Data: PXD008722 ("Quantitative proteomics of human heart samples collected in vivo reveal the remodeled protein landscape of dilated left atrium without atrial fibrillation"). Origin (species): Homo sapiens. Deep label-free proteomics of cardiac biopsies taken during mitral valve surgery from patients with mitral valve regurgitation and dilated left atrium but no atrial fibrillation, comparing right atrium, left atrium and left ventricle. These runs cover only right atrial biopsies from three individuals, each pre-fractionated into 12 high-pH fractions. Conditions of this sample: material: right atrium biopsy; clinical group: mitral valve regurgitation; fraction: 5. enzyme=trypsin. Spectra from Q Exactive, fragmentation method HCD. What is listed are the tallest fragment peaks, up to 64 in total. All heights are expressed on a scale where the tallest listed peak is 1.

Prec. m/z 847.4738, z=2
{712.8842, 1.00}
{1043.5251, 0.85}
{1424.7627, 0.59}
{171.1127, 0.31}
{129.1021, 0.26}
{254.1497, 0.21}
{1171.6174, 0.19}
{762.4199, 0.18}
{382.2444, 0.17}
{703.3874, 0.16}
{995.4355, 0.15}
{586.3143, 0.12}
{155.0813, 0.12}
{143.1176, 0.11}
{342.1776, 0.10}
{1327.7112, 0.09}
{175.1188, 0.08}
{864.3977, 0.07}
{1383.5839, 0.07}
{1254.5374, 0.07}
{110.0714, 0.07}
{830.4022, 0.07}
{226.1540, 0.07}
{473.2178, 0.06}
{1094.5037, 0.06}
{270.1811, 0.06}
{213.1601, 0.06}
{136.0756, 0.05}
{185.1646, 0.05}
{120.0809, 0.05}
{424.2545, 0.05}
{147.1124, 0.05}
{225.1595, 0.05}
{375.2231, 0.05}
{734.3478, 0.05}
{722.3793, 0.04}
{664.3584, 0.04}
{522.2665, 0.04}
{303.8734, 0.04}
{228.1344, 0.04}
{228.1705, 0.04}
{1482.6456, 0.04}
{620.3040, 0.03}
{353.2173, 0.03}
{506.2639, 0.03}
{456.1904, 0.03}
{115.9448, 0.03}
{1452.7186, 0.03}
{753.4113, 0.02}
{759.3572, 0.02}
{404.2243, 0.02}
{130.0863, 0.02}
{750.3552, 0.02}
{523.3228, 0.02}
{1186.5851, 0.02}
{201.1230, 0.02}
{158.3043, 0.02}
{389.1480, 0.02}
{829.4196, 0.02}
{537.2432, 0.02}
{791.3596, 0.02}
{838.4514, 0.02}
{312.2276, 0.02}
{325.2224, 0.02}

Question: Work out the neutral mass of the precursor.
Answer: 1692.933 Da, the result of (m/z minus 1.00728) times 2.

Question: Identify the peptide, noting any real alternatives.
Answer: AVVPGVKPQDWISAAR
Probability: 99%

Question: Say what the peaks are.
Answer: a2 at 143.1176, internal-PG at 155.0813, b2 at 171.1127, y1 at 175.1188, internal-IS at 201.1230, internal-KP at 226.1540, internal-VK at 228.1705, internal-VPG at 254.1497, b3 at 270.1811, internal-VKP at 325.2224, internal-VVPG at 353.2173, internal-PGVK at 382.2444, y4 at 404.2243, b5 at 424.2545, y9²⁺ at 522.2665, b6 at 523.3228, y10²⁺ at 586.3143, y12²⁺ at 664.3584, y6 at 703.3874, y13²⁺ at 712.8842, y14-H2O²⁺ at 753.4113, y14²⁺ at 762.4199, y9 at 1043.5251, y10 at 1171.6174, y12 at 1327.7112, y13 at 1424.7627
Further peaks fit a co-eluting peptide: LVVEC[Carbamidomethyl]VMNNVTC[Carbamidomethyl]TR (2+), giving b2 at 213.1601, b3 at 312.2276, y4 at 537.2432, y6 at 750.3552, y7 at 864.3977, y8 at 995.4355, y9 at 1094.5037, y10 at 1254.5374, y11 at 1383.5839, y12 at 1482.6456